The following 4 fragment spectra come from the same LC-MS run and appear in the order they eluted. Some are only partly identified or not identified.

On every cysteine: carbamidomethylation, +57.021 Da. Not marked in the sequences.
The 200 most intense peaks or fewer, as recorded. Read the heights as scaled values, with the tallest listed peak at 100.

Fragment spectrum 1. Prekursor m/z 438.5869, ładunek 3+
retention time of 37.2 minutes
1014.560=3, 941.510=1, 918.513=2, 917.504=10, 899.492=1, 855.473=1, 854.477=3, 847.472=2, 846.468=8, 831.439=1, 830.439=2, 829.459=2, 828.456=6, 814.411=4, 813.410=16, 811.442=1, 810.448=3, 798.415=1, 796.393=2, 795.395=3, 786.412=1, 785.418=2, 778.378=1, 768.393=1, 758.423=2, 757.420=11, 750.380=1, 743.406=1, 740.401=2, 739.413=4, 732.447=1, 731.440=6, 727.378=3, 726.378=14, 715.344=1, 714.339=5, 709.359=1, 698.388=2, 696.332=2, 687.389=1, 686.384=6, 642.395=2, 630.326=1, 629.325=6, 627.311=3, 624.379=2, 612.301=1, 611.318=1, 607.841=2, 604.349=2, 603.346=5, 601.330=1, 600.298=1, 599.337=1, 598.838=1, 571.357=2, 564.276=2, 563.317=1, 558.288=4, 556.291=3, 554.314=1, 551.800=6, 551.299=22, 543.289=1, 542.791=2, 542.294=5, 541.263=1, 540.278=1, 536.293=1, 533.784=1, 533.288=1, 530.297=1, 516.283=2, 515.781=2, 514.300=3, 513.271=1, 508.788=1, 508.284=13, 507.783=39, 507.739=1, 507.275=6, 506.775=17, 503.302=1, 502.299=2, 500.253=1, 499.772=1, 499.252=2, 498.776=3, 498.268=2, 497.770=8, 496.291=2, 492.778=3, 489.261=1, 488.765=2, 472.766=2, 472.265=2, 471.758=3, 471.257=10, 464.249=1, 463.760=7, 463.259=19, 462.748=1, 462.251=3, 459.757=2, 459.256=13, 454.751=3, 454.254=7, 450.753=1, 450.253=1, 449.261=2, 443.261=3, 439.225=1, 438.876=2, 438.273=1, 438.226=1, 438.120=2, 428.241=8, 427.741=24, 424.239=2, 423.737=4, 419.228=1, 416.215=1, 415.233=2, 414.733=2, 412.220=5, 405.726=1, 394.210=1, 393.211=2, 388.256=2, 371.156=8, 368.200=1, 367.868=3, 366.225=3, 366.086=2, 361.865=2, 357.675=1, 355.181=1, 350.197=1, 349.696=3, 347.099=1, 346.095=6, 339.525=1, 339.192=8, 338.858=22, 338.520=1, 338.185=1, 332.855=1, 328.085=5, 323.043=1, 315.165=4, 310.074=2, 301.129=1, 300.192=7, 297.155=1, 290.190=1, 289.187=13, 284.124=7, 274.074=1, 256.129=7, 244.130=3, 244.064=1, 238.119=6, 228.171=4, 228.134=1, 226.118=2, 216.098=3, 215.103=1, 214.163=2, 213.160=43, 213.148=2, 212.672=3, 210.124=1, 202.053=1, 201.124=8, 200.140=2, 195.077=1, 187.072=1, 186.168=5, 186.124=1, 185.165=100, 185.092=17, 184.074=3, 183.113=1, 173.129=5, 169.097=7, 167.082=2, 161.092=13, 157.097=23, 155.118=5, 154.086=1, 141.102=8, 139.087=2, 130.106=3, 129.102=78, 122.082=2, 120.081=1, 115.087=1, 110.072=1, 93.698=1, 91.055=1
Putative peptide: not identified

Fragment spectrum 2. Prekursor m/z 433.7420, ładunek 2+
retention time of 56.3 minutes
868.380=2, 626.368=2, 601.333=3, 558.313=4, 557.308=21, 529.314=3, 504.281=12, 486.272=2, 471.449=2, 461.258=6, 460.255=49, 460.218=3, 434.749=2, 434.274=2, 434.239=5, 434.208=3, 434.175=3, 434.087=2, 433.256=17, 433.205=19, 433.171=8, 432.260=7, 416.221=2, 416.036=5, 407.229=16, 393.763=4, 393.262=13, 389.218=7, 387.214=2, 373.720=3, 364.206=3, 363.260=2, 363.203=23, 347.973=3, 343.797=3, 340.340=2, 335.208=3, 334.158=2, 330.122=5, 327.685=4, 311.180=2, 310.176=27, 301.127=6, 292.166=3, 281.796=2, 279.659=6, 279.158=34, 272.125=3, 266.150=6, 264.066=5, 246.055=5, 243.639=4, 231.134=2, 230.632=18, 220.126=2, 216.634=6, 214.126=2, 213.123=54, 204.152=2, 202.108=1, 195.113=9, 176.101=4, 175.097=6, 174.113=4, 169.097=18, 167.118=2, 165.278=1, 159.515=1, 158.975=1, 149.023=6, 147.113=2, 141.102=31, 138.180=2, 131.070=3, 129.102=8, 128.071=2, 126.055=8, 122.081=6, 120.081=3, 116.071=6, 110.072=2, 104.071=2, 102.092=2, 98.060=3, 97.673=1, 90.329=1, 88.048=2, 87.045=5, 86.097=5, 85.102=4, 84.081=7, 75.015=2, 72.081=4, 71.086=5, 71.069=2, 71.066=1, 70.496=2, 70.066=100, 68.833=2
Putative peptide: PPAPPPYK
Probability: 0.98
Assignments: 70.066 Imm-P; 71.069 Imm-P isotope; 84.081 Imm-K-NH3; 129.102 y1-H2O; 141.102 internal-PA-CO; 147.113 y1; 167.118 a2; 169.097 internal-PA; 195.113 b2; 266.150 b3; 292.166 y2-H2O; 310.176 y2; 311.180 y2 isotope; 335.208 a4; 363.203 b4; 364.206 b4 isotope; 389.218 y3-H2O; 407.229 y3; 432.260 a5; 460.255 b5; 461.258 b5 isotope; 486.272 y4-H2O; 504.281 y4; 529.314 a6; 557.308 b6; 558.313 b6 isotope; 601.333 y5

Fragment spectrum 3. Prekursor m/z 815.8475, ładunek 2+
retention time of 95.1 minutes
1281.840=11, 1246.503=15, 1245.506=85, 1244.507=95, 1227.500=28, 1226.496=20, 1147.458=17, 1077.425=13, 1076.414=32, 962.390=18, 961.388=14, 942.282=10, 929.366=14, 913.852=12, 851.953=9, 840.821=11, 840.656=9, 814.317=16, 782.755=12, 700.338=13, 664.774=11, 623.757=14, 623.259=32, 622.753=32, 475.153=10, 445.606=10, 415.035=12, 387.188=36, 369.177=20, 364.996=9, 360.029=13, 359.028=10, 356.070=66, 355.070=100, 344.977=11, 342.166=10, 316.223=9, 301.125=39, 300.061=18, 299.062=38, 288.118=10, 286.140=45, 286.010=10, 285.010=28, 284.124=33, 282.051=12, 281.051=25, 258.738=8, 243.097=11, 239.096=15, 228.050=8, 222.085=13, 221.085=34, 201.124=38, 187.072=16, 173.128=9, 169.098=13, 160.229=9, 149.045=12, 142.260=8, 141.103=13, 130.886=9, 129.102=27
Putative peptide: no confident match

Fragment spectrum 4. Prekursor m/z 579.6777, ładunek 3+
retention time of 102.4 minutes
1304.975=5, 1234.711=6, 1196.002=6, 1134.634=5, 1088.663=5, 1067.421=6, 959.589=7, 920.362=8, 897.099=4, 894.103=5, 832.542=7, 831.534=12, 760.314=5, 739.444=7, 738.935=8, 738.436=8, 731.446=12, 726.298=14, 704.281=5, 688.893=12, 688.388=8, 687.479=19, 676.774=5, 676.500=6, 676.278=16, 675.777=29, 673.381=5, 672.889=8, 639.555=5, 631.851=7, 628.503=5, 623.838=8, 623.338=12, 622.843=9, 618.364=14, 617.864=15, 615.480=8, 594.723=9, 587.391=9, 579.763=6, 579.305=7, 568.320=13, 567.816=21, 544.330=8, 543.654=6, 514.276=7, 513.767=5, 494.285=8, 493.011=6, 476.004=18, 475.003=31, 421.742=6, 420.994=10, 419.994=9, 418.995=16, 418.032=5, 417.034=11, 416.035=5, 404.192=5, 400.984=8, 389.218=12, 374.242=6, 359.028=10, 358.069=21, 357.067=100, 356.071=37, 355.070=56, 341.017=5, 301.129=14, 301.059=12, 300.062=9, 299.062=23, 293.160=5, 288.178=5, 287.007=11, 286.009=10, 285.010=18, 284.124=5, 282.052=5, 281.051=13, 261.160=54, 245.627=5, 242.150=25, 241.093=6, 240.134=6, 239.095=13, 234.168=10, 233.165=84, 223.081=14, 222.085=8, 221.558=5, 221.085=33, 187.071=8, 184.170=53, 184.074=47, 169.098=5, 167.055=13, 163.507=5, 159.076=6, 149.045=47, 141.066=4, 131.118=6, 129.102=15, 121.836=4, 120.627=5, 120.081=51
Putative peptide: no confident match

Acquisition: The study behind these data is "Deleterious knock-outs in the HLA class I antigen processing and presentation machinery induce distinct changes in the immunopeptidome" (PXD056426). Sample organism: Homo sapiens. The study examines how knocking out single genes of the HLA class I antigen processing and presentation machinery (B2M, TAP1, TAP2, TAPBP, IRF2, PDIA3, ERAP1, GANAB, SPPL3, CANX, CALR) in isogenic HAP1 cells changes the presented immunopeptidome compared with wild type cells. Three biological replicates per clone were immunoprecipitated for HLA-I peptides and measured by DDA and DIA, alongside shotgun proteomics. The digest was prepared with trypsin. Precursors were fragmented using HCD; instrument: Q Exactive HF.